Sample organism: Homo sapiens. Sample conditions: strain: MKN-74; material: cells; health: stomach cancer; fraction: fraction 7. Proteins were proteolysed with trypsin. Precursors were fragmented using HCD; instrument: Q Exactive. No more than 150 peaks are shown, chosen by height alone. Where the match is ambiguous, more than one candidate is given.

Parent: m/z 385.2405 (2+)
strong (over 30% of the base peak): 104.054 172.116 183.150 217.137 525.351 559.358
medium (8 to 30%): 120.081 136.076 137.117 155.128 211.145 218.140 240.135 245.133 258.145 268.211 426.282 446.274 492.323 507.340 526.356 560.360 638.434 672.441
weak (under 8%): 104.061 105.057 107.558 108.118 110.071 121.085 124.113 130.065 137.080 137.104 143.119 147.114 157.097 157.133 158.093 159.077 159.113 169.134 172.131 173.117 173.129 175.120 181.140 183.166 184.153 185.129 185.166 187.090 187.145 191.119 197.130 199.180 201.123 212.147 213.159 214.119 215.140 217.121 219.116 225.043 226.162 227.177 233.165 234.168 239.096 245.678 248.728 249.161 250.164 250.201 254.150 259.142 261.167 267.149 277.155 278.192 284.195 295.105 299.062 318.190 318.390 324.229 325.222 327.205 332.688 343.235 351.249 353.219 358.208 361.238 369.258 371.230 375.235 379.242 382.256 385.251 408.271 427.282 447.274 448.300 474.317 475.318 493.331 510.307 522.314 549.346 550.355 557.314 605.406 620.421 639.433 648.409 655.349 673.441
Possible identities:
* MIVGTLK[Label:13C(6)15N(2)] (confidence 0.99)
PTMs: a heavy SILAC label on K7; Monoisotopic mass: 768.4659 Da; Precursor mass error: +0.7 ppm; Explained intensity: 44%; Protein match: U6 snRNA-associated Sm-like protein LSm8 (LSM8, O95777); Taxon: Homo sapiens; Neutral mass: 768.466 Da
Explained peaks:
ion	m/z
y1	155.128
y2	268.211
y3	369.258
y4	426.282
y5	525.351
y6	638.434
b2	245.133
y1-H2O	137.117
y2-H2O	250.201
y3-H2O	351.249
y4-H2O	408.271
y5-H2O	507.340
y6-H2O	620.421
a2	217.137
internal VGT-H2O	240.135
internal VGT	258.145
internal IVGT	371.230
imm(M)	104.054
imm(M) iso1	105.057
a2 iso1	218.140
y4 iso1	427.282
y5 iso1	526.356
y6 iso1	639.433